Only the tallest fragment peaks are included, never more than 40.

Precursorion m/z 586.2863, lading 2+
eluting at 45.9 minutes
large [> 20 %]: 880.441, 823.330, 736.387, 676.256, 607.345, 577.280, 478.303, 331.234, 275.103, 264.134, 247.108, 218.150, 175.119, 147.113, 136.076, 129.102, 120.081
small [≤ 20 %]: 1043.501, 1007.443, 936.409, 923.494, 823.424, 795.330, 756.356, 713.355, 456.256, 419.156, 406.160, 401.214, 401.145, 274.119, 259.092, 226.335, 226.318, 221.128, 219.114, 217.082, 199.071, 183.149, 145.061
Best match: QYGSEEFLAK - confident
Formula: C53H78N12O18
Monoisotopic mass: 1170.5557 Da
Mass error: +2.0 ppm
Explained intensity: 77%
Cleavages seen: 9 of 9
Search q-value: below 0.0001
Source protein: T-complex protein 1 subunit theta (Cct8, D4ACB8)
Taxon: Rattus norvegicus
Neutral mass: 1170.558 Da
Residues the ladder does not order: none
Assignments: 120.081: F immonium | 129.102: y1-H2O+ | 136.076: Y immonium | 145.061: int(GS) | 147.113: y1+ | 199.071: int(SE-H2O) | 217.082: int(SE) | 218.150: y2+ | 259.092: int(EE) | 264.134: a2+ | 274.119: b2-H2O+ | 275.103: b2-NH3+ | 331.234: y3+ | 406.160: int(EEF) | 419.156: b4-NH3+ | 478.303: y4+ | 577.280: precursor-H2O++ | 607.345: y5+ | 676.256: b6-H2O+ | 736.387: y6+ | 823.330: b7-H2O+ | 823.424: y7+ | 880.441: y8+ | 936.409: b8-H2O+ | 1007.443: b9-H2O+ | 1043.501: y9+

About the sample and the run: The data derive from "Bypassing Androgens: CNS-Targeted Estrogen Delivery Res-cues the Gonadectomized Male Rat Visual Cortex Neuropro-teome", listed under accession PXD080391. Derived from Rattus norvegicus. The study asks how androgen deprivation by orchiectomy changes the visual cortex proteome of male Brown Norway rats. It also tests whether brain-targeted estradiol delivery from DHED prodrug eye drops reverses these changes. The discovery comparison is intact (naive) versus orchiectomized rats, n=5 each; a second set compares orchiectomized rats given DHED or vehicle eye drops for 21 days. Proteins were proteolysed with trypsin. Instrument | Orbitrap Exploris 480.